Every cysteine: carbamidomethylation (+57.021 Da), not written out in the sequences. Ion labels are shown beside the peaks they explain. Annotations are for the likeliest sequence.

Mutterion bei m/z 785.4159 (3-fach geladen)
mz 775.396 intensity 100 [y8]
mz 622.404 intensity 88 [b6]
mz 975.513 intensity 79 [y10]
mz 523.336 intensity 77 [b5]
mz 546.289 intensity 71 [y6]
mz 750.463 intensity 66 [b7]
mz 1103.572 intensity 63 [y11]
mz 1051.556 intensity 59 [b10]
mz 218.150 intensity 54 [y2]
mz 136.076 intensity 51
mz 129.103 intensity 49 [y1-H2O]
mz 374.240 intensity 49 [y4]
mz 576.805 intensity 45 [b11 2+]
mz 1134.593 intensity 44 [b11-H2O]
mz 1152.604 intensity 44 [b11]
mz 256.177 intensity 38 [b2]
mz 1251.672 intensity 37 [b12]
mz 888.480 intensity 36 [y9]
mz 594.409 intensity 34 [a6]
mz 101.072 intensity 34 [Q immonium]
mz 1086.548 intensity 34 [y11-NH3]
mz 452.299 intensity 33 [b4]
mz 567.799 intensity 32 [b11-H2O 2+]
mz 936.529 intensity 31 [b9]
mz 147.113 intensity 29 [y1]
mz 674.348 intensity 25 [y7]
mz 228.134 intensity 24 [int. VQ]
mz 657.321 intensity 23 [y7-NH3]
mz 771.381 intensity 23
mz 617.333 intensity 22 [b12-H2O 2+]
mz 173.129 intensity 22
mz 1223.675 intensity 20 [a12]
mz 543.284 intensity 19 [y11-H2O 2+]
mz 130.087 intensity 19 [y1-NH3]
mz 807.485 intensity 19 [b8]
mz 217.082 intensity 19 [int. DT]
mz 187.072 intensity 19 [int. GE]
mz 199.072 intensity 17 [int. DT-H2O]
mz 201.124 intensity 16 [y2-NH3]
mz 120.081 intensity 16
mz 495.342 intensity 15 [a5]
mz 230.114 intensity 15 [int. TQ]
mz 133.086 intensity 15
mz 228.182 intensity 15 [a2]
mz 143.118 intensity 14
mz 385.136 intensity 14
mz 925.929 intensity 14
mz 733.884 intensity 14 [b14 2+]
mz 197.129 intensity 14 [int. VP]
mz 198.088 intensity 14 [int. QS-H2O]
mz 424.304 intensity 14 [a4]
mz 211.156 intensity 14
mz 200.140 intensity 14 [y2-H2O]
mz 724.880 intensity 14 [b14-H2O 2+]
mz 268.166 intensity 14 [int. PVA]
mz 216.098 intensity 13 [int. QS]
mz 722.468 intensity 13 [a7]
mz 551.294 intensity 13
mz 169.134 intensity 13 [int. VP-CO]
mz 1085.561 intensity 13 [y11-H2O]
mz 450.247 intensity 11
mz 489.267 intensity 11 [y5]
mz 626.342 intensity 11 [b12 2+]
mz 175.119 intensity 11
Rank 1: RVPVAVQGEDTVQSLTQGDGVAK (0.99)
PTMs: none
Elemental formula: C99H168N30O36
Precursor error: +0.9 ppm
Matched intensity: 89%
Bonds covered: 19 of 22
Protein match: Complement C3 (C3, P01024)
Residues: 386-408

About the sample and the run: The biological source of the sample is Homo sapiens. Experimental condition: material: plasma; extract: strong anion exchange eluate, 0.8 M NaCl, chondroitinase ABC; method: Q Exactive, HCD. How were the ions fragmented? By HCD.